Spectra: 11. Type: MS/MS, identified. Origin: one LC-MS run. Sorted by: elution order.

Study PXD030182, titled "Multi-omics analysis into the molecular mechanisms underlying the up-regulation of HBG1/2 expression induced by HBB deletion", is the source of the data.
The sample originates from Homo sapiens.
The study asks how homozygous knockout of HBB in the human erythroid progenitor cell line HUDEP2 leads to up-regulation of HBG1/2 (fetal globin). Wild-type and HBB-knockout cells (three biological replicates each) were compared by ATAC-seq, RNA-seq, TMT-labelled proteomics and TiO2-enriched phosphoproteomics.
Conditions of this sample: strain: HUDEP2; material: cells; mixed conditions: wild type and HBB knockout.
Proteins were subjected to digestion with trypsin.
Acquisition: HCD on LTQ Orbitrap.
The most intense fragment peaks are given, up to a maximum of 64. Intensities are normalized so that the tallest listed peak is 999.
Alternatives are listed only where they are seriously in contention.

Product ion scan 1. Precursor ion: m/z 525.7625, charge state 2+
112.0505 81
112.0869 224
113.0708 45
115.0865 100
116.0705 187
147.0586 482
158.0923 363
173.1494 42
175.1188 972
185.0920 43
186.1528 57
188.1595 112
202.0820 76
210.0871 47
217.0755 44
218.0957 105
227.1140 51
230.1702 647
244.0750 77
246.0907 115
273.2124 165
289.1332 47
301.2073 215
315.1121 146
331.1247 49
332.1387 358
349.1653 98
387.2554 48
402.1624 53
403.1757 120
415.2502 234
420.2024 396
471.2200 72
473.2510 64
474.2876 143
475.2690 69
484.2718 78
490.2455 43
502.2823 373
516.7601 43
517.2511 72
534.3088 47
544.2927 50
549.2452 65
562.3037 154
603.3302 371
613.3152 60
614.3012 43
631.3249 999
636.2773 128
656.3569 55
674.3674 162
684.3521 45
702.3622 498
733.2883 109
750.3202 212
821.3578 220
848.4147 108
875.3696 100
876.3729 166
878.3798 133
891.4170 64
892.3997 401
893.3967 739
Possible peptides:
1. [+229.1629]-ANSEAC[+71.0371]R, 90%
Peak assignments: 631.3249 = b4 | 175.1188 = y1 | 230.1702 = cleaved tag | 702.3622 = b5 | 420.2024 = y3 | 502.2823 = b3 | 603.3302 = a4 | 158.0923 = y1-NH3 | 332.1387 = y2-NH3 | 415.2502 = b2 | 112.0869 = imm R-NH3 | 301.2073 = b1 | 750.3202 = y6 | 273.2124 = a1 | 674.3674 = a5 | 474.2876 = a3 | 636.2773 = y5 | 403.1757 = y3-NH3 | 246.0907 = int. AC[+71.0371] | 733.2883 = y6-NH3 | 218.0957 = int. AC[+71.0371]-CO | 349.1653 = y2 | 484.2718 = b3-H2O | 202.0820 = int. NS | 517.2511 = parent-NH3++ | 549.2452 = y4 | 613.3152 = b4-H2O | 402.1624 = int. NSEA | 331.1247 = int. NSE | 387.2554 = a2 | 684.3521 = b5-H2O | 516.7601 = parent-H2O++ | 614.3012 = b4-NH3

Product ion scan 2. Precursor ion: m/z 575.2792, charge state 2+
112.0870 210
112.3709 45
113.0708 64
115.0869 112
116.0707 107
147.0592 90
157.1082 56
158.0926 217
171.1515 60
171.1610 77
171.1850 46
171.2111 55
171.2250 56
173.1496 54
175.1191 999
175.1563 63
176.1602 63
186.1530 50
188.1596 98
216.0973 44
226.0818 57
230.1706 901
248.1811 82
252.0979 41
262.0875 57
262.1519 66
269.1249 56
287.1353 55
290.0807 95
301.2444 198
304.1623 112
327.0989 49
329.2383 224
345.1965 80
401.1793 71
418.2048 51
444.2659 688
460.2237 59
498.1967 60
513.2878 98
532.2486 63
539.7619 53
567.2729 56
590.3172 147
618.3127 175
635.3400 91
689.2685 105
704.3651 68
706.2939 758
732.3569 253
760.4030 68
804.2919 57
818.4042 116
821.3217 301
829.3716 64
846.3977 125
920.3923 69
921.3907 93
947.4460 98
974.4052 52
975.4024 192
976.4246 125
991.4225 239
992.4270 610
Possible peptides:
1. [+229.1629]-VDC[+71.0371]NNER, 90%
Peak assignments: 175.1191 = y1 | 230.1706 = cleaved tag | 706.2939 = y5 | 444.2659 = b2 | 821.3217 = y6 | 732.3569 = b4 | 329.2383 = b1 | 158.0926 = y1-NH3 | 112.0870 = imm R-NH3 | 301.2444 = a1 | 618.3127 = b3 | 590.3172 = a3 | 846.3977 = b5 | 818.4042 = a5 | 304.1623 = y2 | 689.2685 = y5-NH3 | 290.0807 = int. DC[+71.0371] | 401.1793 = y3-NH3 | 704.3651 = a4 | 829.3716 = b5-NH3 | 532.2486 = y4 | 804.2919 = y6-NH3 | 262.0875 = int. DC[+71.0371]-CO | 157.1082 = y1-H2O | 287.1353 = y2-NH3 | 418.2048 = y3

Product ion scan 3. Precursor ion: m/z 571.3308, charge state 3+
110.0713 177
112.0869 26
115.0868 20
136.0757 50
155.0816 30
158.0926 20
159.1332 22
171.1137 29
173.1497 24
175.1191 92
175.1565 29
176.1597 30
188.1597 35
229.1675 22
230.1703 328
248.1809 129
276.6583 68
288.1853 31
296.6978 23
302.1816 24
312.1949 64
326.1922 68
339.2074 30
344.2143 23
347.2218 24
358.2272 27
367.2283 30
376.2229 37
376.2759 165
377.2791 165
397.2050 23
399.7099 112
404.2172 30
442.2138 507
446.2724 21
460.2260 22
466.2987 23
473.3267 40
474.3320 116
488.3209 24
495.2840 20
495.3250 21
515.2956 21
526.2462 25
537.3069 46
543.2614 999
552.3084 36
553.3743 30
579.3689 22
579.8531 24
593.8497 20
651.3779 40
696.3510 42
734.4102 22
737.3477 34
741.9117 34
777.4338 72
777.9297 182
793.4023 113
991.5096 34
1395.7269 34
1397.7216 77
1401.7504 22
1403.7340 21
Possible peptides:
1. [+229.1629]-C[+71.0371]FGEQNK[+229.1629]K[+229.1629], 90%
Peak assignments: 230.1703 = cleaved tag | 376.2759 = y1 | 376.2229 = a1 | 737.3477 = b4 | 404.2172 = b1 | 488.3209 = y4++

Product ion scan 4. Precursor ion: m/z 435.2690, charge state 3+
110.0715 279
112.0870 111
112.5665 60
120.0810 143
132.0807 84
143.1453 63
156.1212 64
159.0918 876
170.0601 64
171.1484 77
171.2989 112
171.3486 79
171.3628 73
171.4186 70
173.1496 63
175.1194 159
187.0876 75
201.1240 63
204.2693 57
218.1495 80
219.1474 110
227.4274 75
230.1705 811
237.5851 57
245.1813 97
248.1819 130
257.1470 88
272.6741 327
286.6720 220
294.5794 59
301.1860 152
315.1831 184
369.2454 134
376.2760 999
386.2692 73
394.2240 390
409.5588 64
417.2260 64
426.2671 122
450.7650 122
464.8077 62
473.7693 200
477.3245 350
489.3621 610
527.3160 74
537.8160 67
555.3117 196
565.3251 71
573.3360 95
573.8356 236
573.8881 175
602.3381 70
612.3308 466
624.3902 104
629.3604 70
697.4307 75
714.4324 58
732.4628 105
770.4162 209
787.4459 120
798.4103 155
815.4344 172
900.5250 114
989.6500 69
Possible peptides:
1. [+229.1629]-RGEGWLK[+229.1629], 98%
Peak assignments: 376.2760 = y1 | 159.0918 = imm W | 230.1705 = cleaved tag | 489.3621 = y2 | 612.3308 = b4-NH3 | 286.6720 = b3++ | 555.3117 = b3-NH3 | 315.1831 = b4++ | 815.4344 = b5 | 798.4103 = b5-NH3 | 426.2671 = b2-NH3 | 450.7650 = y6-H2O++ | 787.4459 = a5 | 900.5250 = y6-H2O | 112.0870 = imm R-NH3 | 732.4628 = y4 | 245.1813 = y2++ | 386.2692 = b1 | 629.3604 = b4

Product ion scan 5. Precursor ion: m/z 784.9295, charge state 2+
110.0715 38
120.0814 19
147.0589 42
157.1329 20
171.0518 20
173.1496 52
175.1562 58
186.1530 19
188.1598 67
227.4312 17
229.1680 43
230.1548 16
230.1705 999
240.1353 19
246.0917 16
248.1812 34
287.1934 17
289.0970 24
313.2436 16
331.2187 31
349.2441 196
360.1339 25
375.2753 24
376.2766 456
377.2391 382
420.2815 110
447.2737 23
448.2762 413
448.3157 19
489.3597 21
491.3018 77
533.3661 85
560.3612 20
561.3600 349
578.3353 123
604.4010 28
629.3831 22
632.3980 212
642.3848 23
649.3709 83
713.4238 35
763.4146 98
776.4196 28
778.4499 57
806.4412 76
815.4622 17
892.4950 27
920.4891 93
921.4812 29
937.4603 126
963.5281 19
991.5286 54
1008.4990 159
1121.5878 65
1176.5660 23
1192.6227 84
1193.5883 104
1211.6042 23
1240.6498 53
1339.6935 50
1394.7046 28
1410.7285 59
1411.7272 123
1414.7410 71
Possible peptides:
1. [+229.1629]-FALAC[+71.0371]NASDK[+229.1629], 90%
Peak assignments: 230.1705 = cleaved tag | 376.2766 = y1 | 448.2762 = b2 | 377.2391 = b1 | 561.3600 = b3 | 632.3980 = b4 | 349.2441 = a1 | 1008.4990 = y7 | 937.4603 = y6 | 578.3353 = y3 | 420.2815 = a2 | 1193.5883 = b9 | 763.4146 = y5 | 920.4891 = b6 | 533.3661 = a3 | 1192.6227 = y9 | 649.3709 = y4 | 491.3018 = y2 | 806.4412 = b5 | 1121.5878 = y8 | 778.4499 = a5 | 991.5286 = b7 | 604.4010 = a4 | 776.4196 = parent-NH3++ | 892.4950 = a6 | 360.1339 = int. AC[+71.0371]N | 289.0970 = int. C[+71.0371]N | 1176.5660 = b9-NH3 | 963.5281 = a7 | 120.0814 = imm F | 246.0917 = int. AC[+71.0371]

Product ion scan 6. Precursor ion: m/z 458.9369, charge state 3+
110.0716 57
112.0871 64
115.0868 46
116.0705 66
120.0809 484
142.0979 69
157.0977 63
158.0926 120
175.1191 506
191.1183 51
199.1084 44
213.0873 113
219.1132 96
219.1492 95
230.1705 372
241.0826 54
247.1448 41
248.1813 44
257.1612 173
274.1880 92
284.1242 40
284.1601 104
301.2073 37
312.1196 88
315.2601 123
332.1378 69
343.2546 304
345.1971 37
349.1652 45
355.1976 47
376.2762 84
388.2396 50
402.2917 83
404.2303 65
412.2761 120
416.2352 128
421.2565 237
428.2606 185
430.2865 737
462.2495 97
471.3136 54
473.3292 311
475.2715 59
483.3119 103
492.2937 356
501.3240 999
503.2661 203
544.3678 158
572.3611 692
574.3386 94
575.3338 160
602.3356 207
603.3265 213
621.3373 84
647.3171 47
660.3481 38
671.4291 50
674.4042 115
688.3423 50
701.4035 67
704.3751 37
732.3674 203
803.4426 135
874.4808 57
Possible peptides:
1. [+229.1629]-ADSVVVLLC[+71.0371]R, 90%
Peak assignments: 175.1191 = y1 | 230.1705 = cleaved tag | 602.3356 = b4 | 503.2661 = b3 | 428.2606 = y7-NH3++ | 575.3338 = y4 | 416.2352 = b2 | 158.0926 = y1-NH3 | 674.4042 = y5 | 462.2495 = y3 | 574.3386 = a4 | 332.1378 = y2-NH3 | 701.4035 = b5 | 112.0871 = imm R-NH3 | 475.2715 = a3 | 388.2396 = a2 | 349.1652 = y2 | 301.2073 = b1

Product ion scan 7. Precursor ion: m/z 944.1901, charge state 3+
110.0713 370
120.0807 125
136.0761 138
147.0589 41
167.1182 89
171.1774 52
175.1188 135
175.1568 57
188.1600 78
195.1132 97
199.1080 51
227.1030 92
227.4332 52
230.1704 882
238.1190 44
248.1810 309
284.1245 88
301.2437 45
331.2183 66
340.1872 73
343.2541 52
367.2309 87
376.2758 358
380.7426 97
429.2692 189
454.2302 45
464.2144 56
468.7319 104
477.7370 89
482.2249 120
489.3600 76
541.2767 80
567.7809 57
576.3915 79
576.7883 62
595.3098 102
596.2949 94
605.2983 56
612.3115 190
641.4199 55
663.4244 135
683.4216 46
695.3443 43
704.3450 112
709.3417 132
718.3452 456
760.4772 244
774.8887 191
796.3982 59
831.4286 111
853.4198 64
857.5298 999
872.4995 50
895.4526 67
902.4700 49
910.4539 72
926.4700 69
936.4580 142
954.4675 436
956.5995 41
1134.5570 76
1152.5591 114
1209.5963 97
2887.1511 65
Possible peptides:
1. [+229.1629]-HC[+71.0371]APSGTPTGPEILAAAVPPSSLK[+229.1629], 90%
Peak assignments: 857.5298 = y6 | 230.1704 = cleaved tag | 718.3452 = b12++ | 954.4675 = b7 | 110.0713 = imm H | 376.2758 = y1 | 760.4772 = y5 | 774.8887 = b13++ | 612.3115 = b3 | 429.2692 = y6++ | 936.4580 = b7-H2O | 663.4244 = y4 | 709.3417 = b12-H2O++ | 482.2249 = int. PTGPE | 1152.5591 = b9 | 831.4286 = b14++ | 468.7319 = b7-H2O++ | 595.3098 = int. PTGPEI | 380.7426 = y5++ | 1209.5963 = b10 | 195.1132 = int. PP | 596.2949 = b10-H2O++ | 227.1030 = int. PE | 167.1182 = int. PP-CO | 477.7370 = b7++ | 284.1245 = int. GPE | 367.2309 = b1 | 541.2767 = b2 | 576.3915 = y3 | 489.3600 = y2 | 1134.5570 = b9-H2O | 340.1872 = int. PEI | 926.4700 = a7 | 853.4198 = b6 | 576.7883 = b9++ | 796.3982 = b5 | 567.7809 = b9-H2O++ | 605.2983 = b10++ | 199.1080 = int. TP | 902.4700 = b16++ | 956.5995 = y7

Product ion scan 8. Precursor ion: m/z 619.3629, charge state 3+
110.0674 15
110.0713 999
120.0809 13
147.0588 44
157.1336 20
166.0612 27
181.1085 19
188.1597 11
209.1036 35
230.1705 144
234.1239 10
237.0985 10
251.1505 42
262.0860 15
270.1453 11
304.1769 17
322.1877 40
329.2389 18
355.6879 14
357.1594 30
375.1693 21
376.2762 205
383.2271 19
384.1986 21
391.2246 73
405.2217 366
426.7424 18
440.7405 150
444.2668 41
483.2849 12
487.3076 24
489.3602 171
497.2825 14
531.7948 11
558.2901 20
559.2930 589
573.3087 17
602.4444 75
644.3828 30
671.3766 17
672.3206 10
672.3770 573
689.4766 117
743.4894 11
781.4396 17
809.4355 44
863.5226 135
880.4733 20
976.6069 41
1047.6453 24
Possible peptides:
1. [+229.1629]-VDDIHAIC[+71.0371]SLLK[+229.1629], 90%
Peak assignments: 110.0713 = imm H | 559.2930 = b3 | 672.3770 = b4 | 405.2217 = b5++ | 376.2762 = y1 | 489.3602 = y2 | 440.7405 = b6++ | 230.1705 = cleaved tag | 863.5226 = y5 | 689.4766 = y4 | 602.4444 = y3 | 809.4355 = b5 | 251.1505 = int. IH | 976.6069 = y6 | 444.2668 = b2 | 322.1877 = int. IHA | 209.1036 = int. HA | 644.3828 = a4 | 357.1594 = int. IC[+71.0371]S-H2O | 1047.6453 = y7 | 375.1693 = int. IC[+71.0371]S | 880.4733 = b6 | 181.1085 = int. HA-CO | 329.2389 = b1 | 781.4396 = a5 | 262.0860 = int. C[+71.0371]S | 497.2825 = b7++

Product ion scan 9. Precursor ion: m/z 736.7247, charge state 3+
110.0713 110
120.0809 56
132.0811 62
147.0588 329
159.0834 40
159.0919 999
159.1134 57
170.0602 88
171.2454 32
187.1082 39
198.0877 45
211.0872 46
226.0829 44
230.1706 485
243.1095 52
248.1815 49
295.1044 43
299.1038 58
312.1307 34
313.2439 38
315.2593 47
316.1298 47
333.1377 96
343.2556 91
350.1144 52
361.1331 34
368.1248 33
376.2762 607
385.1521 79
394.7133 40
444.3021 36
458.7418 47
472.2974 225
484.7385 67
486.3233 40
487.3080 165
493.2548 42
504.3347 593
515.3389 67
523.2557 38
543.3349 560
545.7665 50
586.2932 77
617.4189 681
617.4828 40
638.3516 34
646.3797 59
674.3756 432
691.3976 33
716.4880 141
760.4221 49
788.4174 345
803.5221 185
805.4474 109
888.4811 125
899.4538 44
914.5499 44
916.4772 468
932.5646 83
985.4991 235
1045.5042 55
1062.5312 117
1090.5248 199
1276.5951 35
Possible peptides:
1. [+229.1629]-LEAMNQC[+71.0371]WESVLQK[+229.1629], 90%
Peak assignments: 159.0919 = imm W | 617.4189 = y3 | 376.2762 = y1 | 504.3347 = y2 | 543.3349 = b3 | 230.1706 = cleaved tag | 916.4772 = b6 | 674.3756 = b4 | 788.4174 = b5 | 472.2974 = b2 | 1090.5248 = b7 | 803.5221 = y5 | 487.3080 = y2-NH3 | 716.4880 = y4 | 888.4811 = a6 | 1062.5312 = a7 | 333.1377 = int. C[+71.0371]W-CO | 343.2556 = b1 | 932.5646 = y6 | 515.3389 = a3 | 646.3797 = a4 | 159.1134 = int. SV-CO | 243.1095 = int. NQ | 760.4221 = a5 | 315.2593 = a1 | 316.1298 = int. WE | 914.5499 = y6-H2O | 899.4538 = b6-NH3 | 486.3233 = y2-H2O | 187.1082 = int. SV | 444.3021 = a2 | 1276.5951 = b8 | 361.1331 = int. C[+71.0371]W

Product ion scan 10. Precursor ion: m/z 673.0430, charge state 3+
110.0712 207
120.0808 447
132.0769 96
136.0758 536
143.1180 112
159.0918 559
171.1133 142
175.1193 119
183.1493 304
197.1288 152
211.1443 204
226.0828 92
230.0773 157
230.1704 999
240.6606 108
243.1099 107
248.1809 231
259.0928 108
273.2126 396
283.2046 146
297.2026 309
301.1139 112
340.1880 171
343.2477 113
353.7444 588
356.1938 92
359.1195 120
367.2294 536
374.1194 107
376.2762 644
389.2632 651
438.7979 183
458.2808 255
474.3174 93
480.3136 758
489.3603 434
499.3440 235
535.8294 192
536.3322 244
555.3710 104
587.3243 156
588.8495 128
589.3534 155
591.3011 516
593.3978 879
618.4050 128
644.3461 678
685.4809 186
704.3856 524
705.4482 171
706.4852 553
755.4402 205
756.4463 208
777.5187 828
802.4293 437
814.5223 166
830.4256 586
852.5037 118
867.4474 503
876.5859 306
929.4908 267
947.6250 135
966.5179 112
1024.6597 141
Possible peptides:
1. [+229.1629]-TMEIYVAQFSEIK[+229.1629], 99%
Peak assignments: 230.1704 = cleaved tag | 376.2762 = y1 | 136.0758 = imm Y | 704.3856 = b4 | 591.3011 = b3 | 867.4474 = b5 | 120.0808 = imm F | 489.3603 = y2 | 618.4050 = y3 | 852.5037 = y5 | 966.5179 = b6

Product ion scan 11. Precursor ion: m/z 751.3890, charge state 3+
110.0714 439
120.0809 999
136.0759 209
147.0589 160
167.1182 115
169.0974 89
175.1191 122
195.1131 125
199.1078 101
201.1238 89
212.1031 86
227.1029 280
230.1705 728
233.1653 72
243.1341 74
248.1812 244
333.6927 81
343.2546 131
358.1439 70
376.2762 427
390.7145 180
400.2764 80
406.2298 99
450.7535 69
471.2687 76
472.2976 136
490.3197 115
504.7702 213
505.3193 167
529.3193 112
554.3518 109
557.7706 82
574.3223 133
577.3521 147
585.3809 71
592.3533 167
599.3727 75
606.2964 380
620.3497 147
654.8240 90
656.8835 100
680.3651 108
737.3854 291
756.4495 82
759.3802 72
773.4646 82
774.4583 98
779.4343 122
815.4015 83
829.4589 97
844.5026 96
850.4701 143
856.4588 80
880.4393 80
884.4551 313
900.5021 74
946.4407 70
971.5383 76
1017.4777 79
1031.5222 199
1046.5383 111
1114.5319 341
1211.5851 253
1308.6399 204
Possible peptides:
1. [+229.1629]-GIC[+71.0371]YFFIEVEC[+71.0371]SNK[+229.1629], 90%
Peak assignments: 120.0809 = imm F | 230.1705 = cleaved tag | 376.2762 = y1 | 884.4551 = b5 | 737.3854 = b4 | 136.0759 = imm Y | 1031.5222 = b6 | 577.3521 = y3 | 574.3223 = b3 | 490.3197 = y2 | 880.4393 = y5 | 856.4588 = a5 | 400.2764 = b2